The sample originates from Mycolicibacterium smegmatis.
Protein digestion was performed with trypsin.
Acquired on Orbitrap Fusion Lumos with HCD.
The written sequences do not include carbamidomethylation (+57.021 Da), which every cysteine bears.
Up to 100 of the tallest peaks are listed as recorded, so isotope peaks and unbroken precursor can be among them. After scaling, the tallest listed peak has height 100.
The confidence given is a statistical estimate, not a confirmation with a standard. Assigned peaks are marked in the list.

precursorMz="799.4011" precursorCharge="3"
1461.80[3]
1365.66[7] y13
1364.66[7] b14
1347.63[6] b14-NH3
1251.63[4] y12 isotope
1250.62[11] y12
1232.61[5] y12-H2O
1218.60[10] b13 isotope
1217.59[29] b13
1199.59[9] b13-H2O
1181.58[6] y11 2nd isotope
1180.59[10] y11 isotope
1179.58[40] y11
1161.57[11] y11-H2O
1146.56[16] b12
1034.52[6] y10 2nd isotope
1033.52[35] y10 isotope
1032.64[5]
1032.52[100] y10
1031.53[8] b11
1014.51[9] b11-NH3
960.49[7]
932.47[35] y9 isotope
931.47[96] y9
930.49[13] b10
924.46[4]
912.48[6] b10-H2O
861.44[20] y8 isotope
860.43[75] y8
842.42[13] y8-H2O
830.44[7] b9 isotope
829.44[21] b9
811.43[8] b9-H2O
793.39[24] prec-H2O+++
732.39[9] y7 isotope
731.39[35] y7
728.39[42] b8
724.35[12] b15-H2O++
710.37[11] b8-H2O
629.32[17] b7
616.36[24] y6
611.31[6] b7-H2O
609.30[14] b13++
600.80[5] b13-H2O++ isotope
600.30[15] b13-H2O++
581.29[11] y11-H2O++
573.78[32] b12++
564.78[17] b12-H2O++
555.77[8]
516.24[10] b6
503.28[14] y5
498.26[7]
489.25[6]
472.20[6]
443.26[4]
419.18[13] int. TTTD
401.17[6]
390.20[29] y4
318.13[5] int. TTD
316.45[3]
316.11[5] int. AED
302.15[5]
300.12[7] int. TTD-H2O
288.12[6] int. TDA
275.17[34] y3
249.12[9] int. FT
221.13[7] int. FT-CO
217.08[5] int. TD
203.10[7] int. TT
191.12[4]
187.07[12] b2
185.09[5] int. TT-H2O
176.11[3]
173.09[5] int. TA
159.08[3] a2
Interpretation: ADGSGKLVTTTDAFTAEDLLDGAK
Reliability: confident
Modified residues: none
Elemental formula: C102H166N26O40
Error: +2.5 ppm
Intensity explained: 94%
Bonds covered: 17 of 23